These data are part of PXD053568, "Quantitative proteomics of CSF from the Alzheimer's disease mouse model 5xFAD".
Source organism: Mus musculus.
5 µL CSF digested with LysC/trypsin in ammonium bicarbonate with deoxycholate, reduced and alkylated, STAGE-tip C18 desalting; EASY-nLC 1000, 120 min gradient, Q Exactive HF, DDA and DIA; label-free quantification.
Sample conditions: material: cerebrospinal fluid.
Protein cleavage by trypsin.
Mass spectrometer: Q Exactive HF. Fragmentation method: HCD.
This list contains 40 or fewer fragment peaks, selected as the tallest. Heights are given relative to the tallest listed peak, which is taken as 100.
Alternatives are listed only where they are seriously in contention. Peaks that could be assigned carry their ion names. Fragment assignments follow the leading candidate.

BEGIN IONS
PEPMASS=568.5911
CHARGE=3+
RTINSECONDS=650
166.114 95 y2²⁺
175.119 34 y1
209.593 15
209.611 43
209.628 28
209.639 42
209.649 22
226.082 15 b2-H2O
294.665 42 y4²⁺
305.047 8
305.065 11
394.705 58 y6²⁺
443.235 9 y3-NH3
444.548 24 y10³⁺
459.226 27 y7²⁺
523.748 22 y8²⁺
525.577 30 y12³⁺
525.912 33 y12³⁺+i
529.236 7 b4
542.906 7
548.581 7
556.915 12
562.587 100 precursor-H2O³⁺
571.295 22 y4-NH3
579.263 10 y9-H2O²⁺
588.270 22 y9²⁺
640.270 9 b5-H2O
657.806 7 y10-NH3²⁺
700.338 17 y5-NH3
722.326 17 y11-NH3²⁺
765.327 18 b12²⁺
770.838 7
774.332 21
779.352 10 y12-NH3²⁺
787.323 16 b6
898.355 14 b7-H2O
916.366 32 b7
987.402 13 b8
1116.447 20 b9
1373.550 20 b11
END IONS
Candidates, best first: {"ENEREEEAEQERR": 0.99}
Mods: none
Calculated monoisotopic mass: 1702.7507 Da
Precursor mass error: +0.5 ppm
Explained intensity: 77%
Bond coverage: 10 of 12
Protein match: Neurosecretory protein VGF (Vgf, Q0VGU4)
Precursor neutral mass: 1702.751 Da